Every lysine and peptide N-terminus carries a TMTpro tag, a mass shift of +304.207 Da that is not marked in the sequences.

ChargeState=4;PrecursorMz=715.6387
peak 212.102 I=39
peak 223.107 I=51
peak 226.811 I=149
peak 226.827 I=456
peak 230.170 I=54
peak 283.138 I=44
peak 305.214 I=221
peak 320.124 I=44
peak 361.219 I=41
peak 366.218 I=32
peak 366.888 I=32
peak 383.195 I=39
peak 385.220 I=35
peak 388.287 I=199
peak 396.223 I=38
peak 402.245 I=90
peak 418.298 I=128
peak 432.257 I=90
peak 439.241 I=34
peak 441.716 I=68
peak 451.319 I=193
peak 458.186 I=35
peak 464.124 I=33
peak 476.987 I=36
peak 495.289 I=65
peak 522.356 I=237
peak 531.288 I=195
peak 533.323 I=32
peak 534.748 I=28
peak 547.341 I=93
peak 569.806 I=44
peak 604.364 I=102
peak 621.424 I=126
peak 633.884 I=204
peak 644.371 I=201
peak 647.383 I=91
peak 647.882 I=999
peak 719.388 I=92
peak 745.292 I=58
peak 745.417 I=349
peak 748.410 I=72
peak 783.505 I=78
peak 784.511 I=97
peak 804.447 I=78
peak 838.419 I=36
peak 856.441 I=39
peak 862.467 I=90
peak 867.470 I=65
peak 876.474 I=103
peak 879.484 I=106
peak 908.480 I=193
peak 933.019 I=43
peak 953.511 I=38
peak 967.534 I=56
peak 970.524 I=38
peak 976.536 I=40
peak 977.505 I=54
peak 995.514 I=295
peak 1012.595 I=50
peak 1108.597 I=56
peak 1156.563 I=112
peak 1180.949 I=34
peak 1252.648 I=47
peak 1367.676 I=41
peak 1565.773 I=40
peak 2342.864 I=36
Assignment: IEGSGNKPTN(deam)GSLSYTLENLR
Reliability: confident
PTMs: deamidation on N10
Molecular formula: C111[13C]14H205N29[15N]4O42
Explained intensity: 53%
From protein: diphosphomevalonate decarboxylase (Bd1629, Q6MMJ9)
Protein's organism: Bdellovibrio bacteriovorus
Stretches of unproven order: S4-G5, P8-T9, G11-S12, N19-R21
Explained peaks: {"cleaved tag": 305.214, "y3-17": 385.220, "y3": 402.245, "b1": 418.298, "internal PTN(deam)GS": 458.186, "y4": 531.288, "b2": 547.341, "b3": 604.364, "y5": 644.371, "b7^2": 647.882, "y6": 745.417, "b5": 748.410, "b10^2": 804.447, "b6": 862.467, "b12-18^2": 867.470, "b12^2": 876.474, "y7": 908.480, "b13^2": 933.019, "b14-18^2": 967.534, "b14^2": 976.536, "y8-18": 977.505, "y8": 995.514, "y9": 1108.597, "y11": 1252.648, "y12": 1367.676, "y14": 1565.773}

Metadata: Peptides were generated by digestion with trypsin. What were the spectra measured on? Orbitrap Fusion Lumos.